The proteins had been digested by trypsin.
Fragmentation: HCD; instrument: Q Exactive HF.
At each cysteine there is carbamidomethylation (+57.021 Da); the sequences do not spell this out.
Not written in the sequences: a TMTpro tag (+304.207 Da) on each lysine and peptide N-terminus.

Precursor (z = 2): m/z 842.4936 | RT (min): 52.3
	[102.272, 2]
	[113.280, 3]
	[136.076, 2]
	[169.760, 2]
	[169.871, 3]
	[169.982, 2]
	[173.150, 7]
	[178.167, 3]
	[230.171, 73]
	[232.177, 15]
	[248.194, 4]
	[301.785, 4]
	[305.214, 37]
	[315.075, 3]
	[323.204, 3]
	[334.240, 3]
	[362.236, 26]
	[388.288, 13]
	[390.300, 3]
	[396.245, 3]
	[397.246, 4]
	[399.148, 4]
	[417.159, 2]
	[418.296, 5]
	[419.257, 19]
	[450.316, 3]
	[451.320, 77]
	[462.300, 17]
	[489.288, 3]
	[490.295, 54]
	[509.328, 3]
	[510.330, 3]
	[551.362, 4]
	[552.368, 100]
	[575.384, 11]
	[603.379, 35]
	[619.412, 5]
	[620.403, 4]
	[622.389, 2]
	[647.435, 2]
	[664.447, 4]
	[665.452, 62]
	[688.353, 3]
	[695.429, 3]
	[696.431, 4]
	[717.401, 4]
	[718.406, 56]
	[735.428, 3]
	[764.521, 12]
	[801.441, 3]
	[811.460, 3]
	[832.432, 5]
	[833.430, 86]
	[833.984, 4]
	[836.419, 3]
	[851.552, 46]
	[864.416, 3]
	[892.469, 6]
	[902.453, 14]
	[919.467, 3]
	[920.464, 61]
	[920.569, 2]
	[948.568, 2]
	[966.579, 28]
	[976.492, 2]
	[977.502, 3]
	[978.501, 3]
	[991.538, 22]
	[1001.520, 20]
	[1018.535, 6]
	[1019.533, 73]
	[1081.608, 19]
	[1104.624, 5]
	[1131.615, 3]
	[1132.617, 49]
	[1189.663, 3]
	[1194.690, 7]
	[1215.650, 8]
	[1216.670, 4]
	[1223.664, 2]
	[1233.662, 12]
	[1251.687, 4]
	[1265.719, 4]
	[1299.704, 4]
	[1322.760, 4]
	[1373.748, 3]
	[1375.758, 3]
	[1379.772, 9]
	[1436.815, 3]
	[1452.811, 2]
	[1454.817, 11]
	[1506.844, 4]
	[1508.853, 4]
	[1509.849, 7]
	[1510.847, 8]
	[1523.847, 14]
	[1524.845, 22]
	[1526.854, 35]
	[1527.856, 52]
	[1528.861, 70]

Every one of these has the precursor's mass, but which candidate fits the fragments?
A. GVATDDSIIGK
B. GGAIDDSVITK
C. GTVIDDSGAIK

Answer: B (GGAIDDSVITK).

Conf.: 99%
Peak identities:
m/z 552.368: y2
m/z 833.430: b6
m/z 451.320: y1
m/z 1019.533: b8
m/z 665.452: y3
m/z 920.464: b7
m/z 718.406: b5
m/z 490.295: b3
m/z 1132.617: b9
m/z 851.552: y5
m/z 305.214: whole tag
m/z 603.379: b4
m/z 966.579: y6
m/z 362.236: b1
m/z 991.538: a8
m/z 1001.520: b8-H2O
m/z 1081.608: y7
m/z 419.257: b2
m/z 462.300: a3
m/z 902.453: b7-H2O
m/z 1233.662: b10
m/z 764.521: y4
m/z 575.384: a4
m/z 1215.650: b10-H2O
m/z 1194.690: y8
m/z 892.469: a7
m/z 1104.624: a9
m/z 833.984: p-NH3++
m/z 1322.760: y10
m/z 1265.719: y9
m/z 334.240: a1
m/z 417.159: internal DDSV
m/z 647.435: y3-H2O
m/z 948.568: y6-H2O